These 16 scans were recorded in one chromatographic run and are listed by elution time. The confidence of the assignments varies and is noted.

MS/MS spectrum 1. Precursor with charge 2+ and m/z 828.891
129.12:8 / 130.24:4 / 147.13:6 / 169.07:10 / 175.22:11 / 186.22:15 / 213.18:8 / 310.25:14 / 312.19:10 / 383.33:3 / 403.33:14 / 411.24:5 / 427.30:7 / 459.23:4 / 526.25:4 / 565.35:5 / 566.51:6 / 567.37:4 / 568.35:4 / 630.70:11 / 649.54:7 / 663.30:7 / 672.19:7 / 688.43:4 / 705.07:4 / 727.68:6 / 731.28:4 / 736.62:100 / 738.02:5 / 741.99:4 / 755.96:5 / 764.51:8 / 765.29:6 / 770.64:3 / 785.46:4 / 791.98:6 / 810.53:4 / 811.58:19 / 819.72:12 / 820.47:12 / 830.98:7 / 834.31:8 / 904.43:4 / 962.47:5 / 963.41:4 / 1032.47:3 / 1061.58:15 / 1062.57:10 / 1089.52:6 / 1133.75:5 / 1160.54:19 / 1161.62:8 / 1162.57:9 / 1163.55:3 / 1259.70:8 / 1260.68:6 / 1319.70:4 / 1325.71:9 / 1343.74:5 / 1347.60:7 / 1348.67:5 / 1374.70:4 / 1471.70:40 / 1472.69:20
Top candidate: GQPDVVVKEDEEYK with a sodium ion in place of a proton (+21.982 Da) (unlocalised) (prob. 90%)
From protein: Acetyl-CoA acetyltransferase, mitochondrial (ACAT1, P24752); Precursor neutral mass: 1655.767 Da
Fragment matches:
736.62,y12²⁺
1471.70,y12
1472.69,y12 M+1
1160.54,y9
186.22,b2
1061.58,y8
310.25,y2
403.33,b8-H2O²⁺
819.72,precursor-H2O²⁺
630.70,y10²⁺
1062.57,y8 M+1
169.07,b2-NH3
1161.62,y9 M+1
129.12,y1-H2O
834.31,y6
1259.70,y10
1347.60,b12
147.13,y1
1089.52,b10
1260.68,y10 M+1
962.47,y7
1348.67,b12 M+1
1319.70,a12
1374.70,y11

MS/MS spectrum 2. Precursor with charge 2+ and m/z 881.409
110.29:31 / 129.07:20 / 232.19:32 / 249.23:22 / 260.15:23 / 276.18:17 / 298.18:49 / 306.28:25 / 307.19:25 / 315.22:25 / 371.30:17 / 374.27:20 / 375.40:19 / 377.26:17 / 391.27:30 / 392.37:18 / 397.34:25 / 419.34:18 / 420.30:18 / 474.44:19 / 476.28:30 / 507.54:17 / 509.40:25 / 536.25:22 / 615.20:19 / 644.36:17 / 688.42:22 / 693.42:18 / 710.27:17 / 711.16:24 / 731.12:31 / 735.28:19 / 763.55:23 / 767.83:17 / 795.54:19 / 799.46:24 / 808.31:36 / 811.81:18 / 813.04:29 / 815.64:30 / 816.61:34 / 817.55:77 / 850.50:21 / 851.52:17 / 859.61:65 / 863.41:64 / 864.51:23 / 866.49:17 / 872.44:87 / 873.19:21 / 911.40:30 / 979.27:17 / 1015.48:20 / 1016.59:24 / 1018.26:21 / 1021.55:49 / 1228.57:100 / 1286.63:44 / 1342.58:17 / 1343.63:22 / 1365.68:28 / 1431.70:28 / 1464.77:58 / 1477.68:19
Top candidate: unknown
Precursor neutral mass: 1760.803 Da

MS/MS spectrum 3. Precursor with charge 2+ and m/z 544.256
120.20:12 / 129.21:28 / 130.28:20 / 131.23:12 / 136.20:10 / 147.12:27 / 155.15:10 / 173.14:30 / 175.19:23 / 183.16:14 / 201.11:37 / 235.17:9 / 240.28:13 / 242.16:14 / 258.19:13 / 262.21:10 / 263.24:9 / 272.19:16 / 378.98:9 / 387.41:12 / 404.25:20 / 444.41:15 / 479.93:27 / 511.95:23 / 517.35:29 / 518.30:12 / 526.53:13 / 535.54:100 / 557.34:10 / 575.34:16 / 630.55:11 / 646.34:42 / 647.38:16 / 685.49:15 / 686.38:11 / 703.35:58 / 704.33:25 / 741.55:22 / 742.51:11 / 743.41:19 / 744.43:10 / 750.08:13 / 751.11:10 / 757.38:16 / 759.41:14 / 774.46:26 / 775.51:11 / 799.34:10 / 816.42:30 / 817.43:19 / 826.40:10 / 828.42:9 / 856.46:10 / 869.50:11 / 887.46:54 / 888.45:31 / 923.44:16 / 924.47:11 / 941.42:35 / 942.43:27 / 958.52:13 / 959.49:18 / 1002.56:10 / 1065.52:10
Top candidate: no peptide assigned
Precursor neutral mass: 1086.497 Da

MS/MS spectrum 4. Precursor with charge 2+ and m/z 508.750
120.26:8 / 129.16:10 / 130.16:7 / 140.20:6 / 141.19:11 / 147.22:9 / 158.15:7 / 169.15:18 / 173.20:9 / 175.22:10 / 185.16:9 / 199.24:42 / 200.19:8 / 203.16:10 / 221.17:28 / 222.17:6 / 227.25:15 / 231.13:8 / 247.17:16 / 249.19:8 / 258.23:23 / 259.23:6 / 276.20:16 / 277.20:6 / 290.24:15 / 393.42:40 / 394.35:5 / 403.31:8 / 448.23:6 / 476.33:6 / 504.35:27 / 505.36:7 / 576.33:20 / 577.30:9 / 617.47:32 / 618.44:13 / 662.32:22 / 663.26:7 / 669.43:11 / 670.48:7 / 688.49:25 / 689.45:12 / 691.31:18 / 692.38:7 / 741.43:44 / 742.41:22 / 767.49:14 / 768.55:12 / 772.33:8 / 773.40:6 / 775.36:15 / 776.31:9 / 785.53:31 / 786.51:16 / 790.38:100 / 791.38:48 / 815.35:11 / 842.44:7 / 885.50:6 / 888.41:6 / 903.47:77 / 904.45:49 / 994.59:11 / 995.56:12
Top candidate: ILVDYDEK, carrying a sodium ion in place of a proton (+21.982 Da) at an undetermined site (prob. 90%)
From protein: 4-hydroxyphenylpyruvate dioxygenase (HPD, P32754); Precursor neutral mass: 1015.485 Da
Fragment matches:
790.38,y6
903.47,y7
904.45,y7 M+1
791.38,y6 M+1
741.43,b6
199.24,a2
258.23,y2-H2O
742.41,b6 M+1
691.31,y5
276.20,y2
227.25,b2
129.16,y1-H2O
147.22,y1
772.33,y6-H2O
692.38,y5 M+1
842.44,a7
885.50,y7-H2O

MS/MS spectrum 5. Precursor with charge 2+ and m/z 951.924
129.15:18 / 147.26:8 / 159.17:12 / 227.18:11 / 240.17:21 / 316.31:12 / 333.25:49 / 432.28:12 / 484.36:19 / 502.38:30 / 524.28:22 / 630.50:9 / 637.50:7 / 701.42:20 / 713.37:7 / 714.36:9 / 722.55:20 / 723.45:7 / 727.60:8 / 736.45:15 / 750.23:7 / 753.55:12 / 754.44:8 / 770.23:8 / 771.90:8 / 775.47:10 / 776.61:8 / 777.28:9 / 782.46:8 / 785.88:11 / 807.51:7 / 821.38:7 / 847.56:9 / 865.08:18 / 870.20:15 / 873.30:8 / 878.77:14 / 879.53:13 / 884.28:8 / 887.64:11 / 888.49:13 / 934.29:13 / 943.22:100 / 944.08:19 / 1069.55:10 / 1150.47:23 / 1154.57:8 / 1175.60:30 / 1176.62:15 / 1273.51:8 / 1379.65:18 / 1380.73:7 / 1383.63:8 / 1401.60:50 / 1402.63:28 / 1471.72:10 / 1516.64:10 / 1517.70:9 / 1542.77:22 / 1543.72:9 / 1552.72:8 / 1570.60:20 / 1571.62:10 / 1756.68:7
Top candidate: EKEDPEPSTDGTYVWK plus a sodium ion in place of a proton (+21.982 Da), site not determined (prob. 90%)
From protein: Prenylcysteine oxidase 1 (PCYOX1, Q9UHG3); Precursor neutral mass: 1901.833 Da
Fragment matches:
943.22,precursor-H2O²⁺
1401.60,y12
333.25,y2
502.38,b4
1402.63,y12 M+1
1150.47,b10
240.17,b2-H2O
701.42,y12²⁺
1570.60,b14
484.36,b4-H2O
129.15,y1-H2O
736.45,y6-NH3 or b13²⁺
934.29,b8
159.17,immonium W
316.31,y2-NH3
432.28,y3
753.55,y6
785.88,b14²⁺
887.64,y15²⁺
1471.72,b13
1516.64,y13
1571.62,b14 M+1
847.56,b7
1517.70,y13 M+1
147.26,y1
1552.72,b14-H2O
1383.63,y12-H2O
750.23,b6
1756.68,b15

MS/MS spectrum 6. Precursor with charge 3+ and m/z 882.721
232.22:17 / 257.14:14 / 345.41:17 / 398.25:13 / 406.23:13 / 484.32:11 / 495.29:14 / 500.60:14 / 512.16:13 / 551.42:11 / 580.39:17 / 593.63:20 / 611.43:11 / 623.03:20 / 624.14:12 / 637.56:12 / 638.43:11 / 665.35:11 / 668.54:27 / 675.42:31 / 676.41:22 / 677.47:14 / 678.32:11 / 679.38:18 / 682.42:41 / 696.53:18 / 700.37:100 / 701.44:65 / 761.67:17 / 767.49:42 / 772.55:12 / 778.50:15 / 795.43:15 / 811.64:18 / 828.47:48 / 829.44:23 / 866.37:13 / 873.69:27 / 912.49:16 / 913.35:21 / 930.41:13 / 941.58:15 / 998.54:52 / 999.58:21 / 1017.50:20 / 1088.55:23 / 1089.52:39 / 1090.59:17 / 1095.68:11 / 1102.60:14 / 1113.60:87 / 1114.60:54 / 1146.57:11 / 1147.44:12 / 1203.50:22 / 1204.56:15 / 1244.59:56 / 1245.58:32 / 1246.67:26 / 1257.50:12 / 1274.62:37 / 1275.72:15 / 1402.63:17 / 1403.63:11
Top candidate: DNQHQGSYSEGAQMN(deam)GIQPEEIGR (prob. 99%)
From protein: General vesicular transport factor p115 (USO1, O60763); Precursor neutral mass: 2645.141 Da
Fragment matches:
700.37,y6
1113.60,y10
1244.59,y11
1114.60,y10 M+1
998.54,y9
828.47,y7
767.49,b14²⁺
682.42,y6-H2O
1274.62,b12
1245.58,y11 M+1
829.44,y7 M+1
1203.50,b11
913.35,b8-NH3
999.58,y9 M+1
623.03,y11²⁺
1017.50,b9
1402.63,b13
232.22,y2
912.49,b8-H2O
1204.56,b11 M+1
1275.72,b12 M+1
941.58,y8
495.29,b4
930.41,b8
1146.57,b10
1403.63,b13 M+1

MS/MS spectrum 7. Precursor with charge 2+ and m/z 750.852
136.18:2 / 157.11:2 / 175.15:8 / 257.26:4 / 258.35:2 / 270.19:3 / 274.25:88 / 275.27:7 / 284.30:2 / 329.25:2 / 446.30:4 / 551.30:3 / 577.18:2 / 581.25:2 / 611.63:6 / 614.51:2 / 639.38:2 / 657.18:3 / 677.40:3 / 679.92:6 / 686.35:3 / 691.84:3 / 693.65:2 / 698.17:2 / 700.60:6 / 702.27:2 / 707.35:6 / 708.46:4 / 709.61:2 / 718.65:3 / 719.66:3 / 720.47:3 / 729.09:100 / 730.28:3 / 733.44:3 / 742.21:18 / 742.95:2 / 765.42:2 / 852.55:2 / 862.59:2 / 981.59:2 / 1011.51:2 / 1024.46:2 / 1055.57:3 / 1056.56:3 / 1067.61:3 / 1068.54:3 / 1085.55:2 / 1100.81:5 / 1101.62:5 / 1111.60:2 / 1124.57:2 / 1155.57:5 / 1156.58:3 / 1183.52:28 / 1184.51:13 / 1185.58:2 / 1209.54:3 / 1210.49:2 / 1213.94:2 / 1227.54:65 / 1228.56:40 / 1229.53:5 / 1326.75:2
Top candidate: YQNRRTMSSSDR (prob. 25%); TPAFAESVTEGDVR with a sodium ion in place of a proton (+21.982 Da) (unlocalised) (prob. 10%)
Precursor neutral mass: 1499.689 Da
Fragment matches for the leading candidate:
274.25,b2-H2O
1183.52,a10
175.15,y1
446.30,y4-H2O
551.30,y5
1209.54,y10
765.42,y7-H2O
1124.57,b9
157.11,y1-H2O
1210.49,y10 M+1

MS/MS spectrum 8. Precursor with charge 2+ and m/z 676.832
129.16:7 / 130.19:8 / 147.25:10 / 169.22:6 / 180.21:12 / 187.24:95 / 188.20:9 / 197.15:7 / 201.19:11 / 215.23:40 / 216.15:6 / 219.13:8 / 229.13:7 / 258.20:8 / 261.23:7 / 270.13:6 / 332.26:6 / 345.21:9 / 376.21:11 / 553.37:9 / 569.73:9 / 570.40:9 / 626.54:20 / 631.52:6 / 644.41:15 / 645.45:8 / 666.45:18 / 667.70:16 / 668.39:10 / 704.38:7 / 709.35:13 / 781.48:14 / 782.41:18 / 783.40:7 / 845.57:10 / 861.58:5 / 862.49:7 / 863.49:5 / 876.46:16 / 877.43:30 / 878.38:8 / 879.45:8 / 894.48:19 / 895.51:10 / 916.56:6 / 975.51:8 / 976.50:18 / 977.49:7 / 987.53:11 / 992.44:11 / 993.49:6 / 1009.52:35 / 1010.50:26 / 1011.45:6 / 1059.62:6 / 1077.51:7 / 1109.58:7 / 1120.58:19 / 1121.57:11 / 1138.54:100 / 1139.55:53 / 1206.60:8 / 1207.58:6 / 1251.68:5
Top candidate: TLEDIDLGPTEK + a sodium ion in place of a proton (+21.982 Da) (site open) (prob. 90%)
From protein: Citramalyl-CoA lyase, mitochondrial (CLYBL, Q8N0X4); Precursor neutral mass: 1351.649 Da
Fragment matches:
1138.54,y10
187.24,a2
1139.55,y10 M+1
215.23,b2
1009.52,y9
877.43,y8-NH3
1010.50,y9 M+1
626.54,y11²⁺
1120.58,y10-H2O
894.48,y8
976.50,b9
667.70,precursor-H2O²⁺
876.46,y8-H2O
644.41,y6
781.48,y7
709.35,b6
992.44,y9-NH3
147.25,y1
895.51,y8 M+1
569.73,y10²⁺
645.45,y6 M+1
878.38,y8-NH3 M+1
258.20,y2-H2O
130.19,y1-NH3
879.45,b8
1206.60,b11
977.49,b9 M+1
197.15,b2-H2O
1077.51,b10
129.16,y1-H2O
1059.62,b10-H2O
1207.58,b11 M+1
993.49,y9-NH3 M+1
861.58,b8-H2O
1251.68,y11

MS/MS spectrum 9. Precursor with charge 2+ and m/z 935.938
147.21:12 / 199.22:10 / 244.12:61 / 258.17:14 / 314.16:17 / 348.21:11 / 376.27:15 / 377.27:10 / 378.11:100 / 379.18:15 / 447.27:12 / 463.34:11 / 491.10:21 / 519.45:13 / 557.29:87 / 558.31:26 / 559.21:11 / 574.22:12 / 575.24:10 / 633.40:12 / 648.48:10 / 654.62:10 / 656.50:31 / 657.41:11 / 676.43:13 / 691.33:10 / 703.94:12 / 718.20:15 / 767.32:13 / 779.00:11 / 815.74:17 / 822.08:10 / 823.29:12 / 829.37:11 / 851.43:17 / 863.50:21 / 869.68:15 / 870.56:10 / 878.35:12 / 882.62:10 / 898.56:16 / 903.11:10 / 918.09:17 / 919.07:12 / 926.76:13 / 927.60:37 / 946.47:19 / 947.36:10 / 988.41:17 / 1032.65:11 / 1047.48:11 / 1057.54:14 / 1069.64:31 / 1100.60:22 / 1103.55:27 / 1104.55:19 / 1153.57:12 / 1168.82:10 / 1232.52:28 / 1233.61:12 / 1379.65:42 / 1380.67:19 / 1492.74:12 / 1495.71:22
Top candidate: DQTDDQVTIDSALATQK and a sodium ion in place of a proton (+21.982 Da), position not fixed by the fragments (prob. 90%)
From protein: Isocitrate dehydrogenase [NADP], mitochondrial (IDH2, P48735); Precursor neutral mass: 1869.861 Da
Fragment matches:
557.29,b5-H2O
244.12,b2
1069.64,y10
1495.71,b14
376.27,y3
258.17,y2-NH3
1153.57,b10
447.27,y4
147.21,y1
1168.82,y11

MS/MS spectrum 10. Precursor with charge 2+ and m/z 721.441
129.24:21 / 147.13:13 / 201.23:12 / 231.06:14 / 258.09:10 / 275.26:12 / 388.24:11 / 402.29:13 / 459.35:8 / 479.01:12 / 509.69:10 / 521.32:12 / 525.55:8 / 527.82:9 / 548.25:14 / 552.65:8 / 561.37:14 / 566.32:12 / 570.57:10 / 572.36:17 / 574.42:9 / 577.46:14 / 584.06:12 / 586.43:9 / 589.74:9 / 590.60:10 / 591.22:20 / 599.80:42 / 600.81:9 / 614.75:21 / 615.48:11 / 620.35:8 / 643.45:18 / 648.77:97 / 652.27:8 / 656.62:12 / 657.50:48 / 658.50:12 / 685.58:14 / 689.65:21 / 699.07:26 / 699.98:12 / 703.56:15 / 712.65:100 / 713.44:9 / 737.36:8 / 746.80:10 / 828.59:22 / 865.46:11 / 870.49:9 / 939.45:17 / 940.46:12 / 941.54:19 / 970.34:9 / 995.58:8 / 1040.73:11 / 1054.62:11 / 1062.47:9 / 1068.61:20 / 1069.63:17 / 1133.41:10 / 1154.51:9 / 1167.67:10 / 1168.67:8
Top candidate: KGTDVLK(cam)ALALGAK (prob. 75%)
Precursor neutral mass: 1440.867 Da
Fragment matches:
712.65,precursor-H2O²⁺
648.77,b13²⁺ or y13-H2O²⁺
657.50,y13²⁺
828.59,y8
941.54,y9
643.45,y7
572.36,y6
402.29,b4
147.13,y1
275.26,y3
1054.62,b10
388.24,y4
1040.73,y10
1167.67,b11
586.43,a6
870.49,b8
1168.67,b11 M+1
459.35,y5

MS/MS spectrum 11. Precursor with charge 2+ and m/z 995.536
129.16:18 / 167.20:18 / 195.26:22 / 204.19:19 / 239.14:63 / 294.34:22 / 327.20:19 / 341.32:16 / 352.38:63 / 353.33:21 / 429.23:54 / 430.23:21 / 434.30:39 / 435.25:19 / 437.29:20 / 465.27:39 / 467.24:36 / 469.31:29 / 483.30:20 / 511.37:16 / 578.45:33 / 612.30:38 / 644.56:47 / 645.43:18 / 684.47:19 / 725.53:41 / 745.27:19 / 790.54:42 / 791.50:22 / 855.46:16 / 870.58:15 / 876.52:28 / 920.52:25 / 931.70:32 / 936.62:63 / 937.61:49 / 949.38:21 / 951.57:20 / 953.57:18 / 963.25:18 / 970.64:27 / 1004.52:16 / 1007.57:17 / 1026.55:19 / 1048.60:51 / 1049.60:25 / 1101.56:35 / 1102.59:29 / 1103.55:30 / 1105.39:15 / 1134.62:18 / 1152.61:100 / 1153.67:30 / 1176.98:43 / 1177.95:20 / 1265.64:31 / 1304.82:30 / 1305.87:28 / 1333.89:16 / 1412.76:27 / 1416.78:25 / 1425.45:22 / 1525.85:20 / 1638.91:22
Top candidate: THILLFLPK(cam)SVSDYDGK (prob. 70%)
Precursor neutral mass: 1989.057 Da
Fragment matches:
1152.61,y10
352.38,b3
239.14,b2
725.53,b6
465.27,b4
578.45,b5
1265.64,y11
1153.67,y10 M+1
876.52,y15²⁺
1412.76,y12
1638.91,y14
353.33,b3 M+1
437.29,a4
1525.85,y13
684.47,y6
204.19,y2
129.16,y1-H2O
1134.62,y10-H2O

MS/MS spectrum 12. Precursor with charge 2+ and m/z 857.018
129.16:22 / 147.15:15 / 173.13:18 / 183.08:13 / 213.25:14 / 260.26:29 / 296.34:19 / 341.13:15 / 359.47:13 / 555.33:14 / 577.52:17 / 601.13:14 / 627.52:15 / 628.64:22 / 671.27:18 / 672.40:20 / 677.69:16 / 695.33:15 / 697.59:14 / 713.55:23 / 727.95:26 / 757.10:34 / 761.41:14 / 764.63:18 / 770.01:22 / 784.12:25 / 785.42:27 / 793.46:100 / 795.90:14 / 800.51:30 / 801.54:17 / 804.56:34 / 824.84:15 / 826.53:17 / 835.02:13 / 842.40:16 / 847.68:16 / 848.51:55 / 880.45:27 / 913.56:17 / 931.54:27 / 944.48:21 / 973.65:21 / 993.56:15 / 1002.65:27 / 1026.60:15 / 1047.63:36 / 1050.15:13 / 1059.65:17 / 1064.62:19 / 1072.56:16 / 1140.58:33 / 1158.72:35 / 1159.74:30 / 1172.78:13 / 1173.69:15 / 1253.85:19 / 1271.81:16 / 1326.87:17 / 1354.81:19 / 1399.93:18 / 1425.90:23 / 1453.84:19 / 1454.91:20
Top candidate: LSLGGLLQPEKPVVLK plus a sodium ion in place of a proton (+21.982 Da), site not determined (prob. 90%)
From protein: Cytochrome P450 3A4 (CYP3A4, P08684); Precursor neutral mass: 1712.021 Da
Fragment matches:
1158.72,b11
757.10,y14²⁺
1140.58,b11-H2O
800.51,y15²⁺
1159.74,b11 M+1
260.26,y2
931.54,y8
784.12,b15²⁺
129.16,y1-H2O
628.64,b12²⁺
1454.91,b14 M+1
296.34,b3-H2O
1354.81,b13
1453.84,b14
173.13,a2
1399.93,y13
764.63,b8-H2O
1059.65,y9
913.56,y8-H2O
147.15,y1
555.33,y5
1172.78,y10
183.08,b2-H2O
359.47,y3

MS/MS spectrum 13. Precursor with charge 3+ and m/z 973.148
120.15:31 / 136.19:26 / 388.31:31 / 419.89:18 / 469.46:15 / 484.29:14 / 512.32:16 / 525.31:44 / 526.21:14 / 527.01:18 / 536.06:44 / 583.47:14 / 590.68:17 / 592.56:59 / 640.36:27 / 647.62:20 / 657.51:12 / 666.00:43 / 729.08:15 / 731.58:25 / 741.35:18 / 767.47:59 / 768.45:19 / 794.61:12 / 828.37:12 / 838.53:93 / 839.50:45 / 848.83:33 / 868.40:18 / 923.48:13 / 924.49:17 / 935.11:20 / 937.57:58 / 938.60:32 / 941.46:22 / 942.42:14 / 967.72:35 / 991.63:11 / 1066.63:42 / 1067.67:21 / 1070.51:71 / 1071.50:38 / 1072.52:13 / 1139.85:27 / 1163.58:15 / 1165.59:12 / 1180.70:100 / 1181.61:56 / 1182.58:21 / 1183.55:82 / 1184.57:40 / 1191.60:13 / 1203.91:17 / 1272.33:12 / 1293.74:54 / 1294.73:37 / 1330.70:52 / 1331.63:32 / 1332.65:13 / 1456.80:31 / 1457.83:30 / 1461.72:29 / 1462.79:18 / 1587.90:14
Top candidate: DGTTHQTSLELFMYLNEVAGK(cam)HGVGR (prob. 70%)
Precursor neutral mass: 2916.422 Da
Fragment matches:
1180.70,y11
838.53,y8
1183.55,b11
1070.51,b10
592.56,b11²⁺
767.47,y7
937.57,y9
1181.61,y11 M+1
1293.74,y12
1330.70,b12
839.50,y8 M+1
525.31,y5
536.06,b10²⁺
666.00,b12²⁺
1066.63,y10
1184.57,b11 M+1
1071.50,b10 M+1
1294.73,y12 M+1
848.83,y22³⁺
938.60,y9 M+1
1331.63,b12 M+1
120.15,immonium F
388.31,y4
1456.80,y13
1457.83,y13 M+1
1461.72,b13
640.36,b6
1139.85,y20²⁺
136.19,immonium Y
731.58,b13²⁺
941.46,b9
1067.67,y10 M+1
935.11,y25³⁺
647.62,y12²⁺
768.45,y7 M+1
741.35,b7
868.40,y15²⁺
1462.79,b13 M+1
419.89,y8²⁺
1203.91,y21²⁺
924.49,y16²⁺ or b9-NH3
512.32,b5
729.08,y13²⁺
469.46,y9²⁺
1163.58,y11-NH3
1587.90,y14
942.42,b9 M+1
484.29,a5
526.21,y5 M+1
923.48,b9-H2O
1272.33,y22²⁺
828.37,b8
794.61,y14²⁺
1165.59,b11-H2O

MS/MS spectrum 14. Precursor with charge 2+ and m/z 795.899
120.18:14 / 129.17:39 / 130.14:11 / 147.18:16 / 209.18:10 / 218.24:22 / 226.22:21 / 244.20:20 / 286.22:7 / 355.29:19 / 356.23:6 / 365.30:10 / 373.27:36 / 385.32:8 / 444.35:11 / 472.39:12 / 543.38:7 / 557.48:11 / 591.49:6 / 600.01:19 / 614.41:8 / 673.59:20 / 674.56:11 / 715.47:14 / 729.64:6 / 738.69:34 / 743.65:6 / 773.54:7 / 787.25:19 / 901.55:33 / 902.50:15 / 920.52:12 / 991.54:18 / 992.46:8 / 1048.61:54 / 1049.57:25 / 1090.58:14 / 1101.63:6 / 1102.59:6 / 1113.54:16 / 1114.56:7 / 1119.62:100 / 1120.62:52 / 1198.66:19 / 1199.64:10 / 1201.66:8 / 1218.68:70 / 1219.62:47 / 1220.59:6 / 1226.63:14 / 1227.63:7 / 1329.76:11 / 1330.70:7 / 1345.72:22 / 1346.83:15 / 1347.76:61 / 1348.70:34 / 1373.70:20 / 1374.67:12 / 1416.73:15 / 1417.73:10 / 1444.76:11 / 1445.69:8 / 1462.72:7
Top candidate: unidentified
Precursor neutral mass: 1589.783 Da

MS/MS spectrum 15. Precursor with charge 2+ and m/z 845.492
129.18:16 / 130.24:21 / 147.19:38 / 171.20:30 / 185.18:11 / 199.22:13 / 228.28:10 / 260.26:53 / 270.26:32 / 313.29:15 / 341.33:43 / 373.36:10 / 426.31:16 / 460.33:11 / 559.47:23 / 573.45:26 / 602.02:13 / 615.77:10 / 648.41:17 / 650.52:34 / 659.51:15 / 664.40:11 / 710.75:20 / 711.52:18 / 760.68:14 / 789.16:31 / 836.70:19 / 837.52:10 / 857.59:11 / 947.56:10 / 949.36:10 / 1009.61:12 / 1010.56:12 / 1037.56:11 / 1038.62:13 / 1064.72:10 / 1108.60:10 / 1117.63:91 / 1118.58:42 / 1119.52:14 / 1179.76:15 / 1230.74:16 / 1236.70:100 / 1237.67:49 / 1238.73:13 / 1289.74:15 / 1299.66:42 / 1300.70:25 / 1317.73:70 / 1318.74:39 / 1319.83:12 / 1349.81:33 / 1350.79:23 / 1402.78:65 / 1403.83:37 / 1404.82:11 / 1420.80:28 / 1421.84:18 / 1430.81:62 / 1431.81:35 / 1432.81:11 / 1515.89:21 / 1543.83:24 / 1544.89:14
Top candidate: IGVAIGDQILDLSIIK + a sodium ion in place of a proton (+21.982 Da) (site open) (prob. 90%)
From protein: Fumarylacetoacetase (FAH, P16930); Precursor neutral mass: 1688.969 Da
Fragment matches:
1236.70,y11
1117.63,b11
1317.73,b13
1430.81,b14
260.26,y2
1237.67,y11 M+1
341.33,b4
1299.66,b13-H2O
1118.58,b11 M+1
1318.74,b13 M+1
147.19,y1
1431.81,b14 M+1
1349.81,y12
270.26,b3
789.16,y15²⁺
171.20,b2
1420.80,y13
573.45,y5
1543.83,b15
1350.79,y12 M+1
1515.89,a15
836.70,precursor-H2O²⁺
1421.84,y13 M+1
129.18,y1-H2O
1230.74,b12
426.31,a5
1289.74,a13
313.29,a4
1179.76,y10
760.68,y14²⁺
1544.89,b15 M+1
460.33,y4
373.36,y3
1064.72,y9

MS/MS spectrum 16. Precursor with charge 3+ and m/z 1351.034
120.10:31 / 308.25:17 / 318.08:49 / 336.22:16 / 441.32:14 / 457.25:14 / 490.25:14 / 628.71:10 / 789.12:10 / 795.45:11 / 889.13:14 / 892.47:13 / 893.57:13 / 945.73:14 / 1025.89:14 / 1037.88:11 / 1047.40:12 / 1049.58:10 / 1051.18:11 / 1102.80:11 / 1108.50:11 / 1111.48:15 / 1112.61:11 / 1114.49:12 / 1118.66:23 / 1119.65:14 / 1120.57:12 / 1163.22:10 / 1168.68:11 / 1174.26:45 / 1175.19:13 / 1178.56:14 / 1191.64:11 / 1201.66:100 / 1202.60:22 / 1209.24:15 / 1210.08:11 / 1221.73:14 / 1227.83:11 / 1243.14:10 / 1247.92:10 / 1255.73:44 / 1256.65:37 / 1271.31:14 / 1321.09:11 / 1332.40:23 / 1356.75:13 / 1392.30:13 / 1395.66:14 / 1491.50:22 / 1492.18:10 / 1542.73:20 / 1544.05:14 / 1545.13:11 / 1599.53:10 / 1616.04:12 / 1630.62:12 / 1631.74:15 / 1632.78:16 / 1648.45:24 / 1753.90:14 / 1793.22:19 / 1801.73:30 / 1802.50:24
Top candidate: STFLPPLPTSVQNLAHPPEVVLTDFQTLDGSQYNPVK isolated at M+1 (prob. 45%); STFLPPLPTSVQNLAHPPEVVLTDFQ(deam)TLDGSQYNPVK (prob. 20%); STFLPPLPTSVQN(deam)LAHPPEVVLTDFQTLDGSQYNPVK (prob. 5%)
Precursor neutral mass: 4050.080 Da (M+1 peak)
Fragment matches for the leading candidate:
1201.66,y33³⁺
318.08,b3-H2O
1174.26,y21²⁺
120.10,immonium F
1801.73,y33²⁺
308.25,a3
336.22,b3
1221.73,y11
457.25,y4
892.47,y8
1599.53,y29²⁺ or b30-H2O²⁺

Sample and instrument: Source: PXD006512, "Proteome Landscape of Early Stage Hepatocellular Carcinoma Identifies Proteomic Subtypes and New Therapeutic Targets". Organism of origin: Homo sapiens. Proteins were subjected to digestion with trypsin. Acquisition: HCD on Orbitrap Fusion. Fragment tolerance: 0.5 m/z.